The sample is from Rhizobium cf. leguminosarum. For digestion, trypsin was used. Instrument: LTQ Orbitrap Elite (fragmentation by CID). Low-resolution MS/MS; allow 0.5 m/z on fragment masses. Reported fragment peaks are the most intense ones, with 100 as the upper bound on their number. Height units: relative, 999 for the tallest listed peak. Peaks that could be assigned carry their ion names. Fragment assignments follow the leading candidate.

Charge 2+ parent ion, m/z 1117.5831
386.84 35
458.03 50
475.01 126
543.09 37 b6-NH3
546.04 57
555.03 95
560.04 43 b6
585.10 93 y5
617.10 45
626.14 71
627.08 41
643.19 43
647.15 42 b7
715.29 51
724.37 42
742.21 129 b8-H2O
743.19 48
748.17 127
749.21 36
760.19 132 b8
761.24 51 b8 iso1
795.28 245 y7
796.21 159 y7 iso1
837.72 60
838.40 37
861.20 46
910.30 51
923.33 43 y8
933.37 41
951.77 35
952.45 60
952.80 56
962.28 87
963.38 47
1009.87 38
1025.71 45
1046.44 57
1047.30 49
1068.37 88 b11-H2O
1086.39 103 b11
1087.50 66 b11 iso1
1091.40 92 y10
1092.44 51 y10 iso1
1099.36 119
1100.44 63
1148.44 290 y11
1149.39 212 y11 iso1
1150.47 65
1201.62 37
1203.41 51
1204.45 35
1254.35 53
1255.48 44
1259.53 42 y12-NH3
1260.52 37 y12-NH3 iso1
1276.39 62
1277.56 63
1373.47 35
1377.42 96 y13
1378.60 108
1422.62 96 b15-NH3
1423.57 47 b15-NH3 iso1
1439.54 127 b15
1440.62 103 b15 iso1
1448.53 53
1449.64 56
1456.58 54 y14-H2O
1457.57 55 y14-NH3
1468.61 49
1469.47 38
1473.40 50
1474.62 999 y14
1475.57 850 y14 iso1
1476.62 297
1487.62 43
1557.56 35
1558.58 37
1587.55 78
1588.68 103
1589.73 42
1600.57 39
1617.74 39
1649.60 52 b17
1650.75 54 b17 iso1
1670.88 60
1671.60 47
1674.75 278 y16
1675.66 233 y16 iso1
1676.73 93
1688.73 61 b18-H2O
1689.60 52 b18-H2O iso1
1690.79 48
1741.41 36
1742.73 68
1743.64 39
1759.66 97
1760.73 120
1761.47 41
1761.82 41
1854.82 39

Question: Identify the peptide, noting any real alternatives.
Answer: GQFGAVSLPTQGPAQPIGFYAK
P(correct): 0.99
Not ruled out: none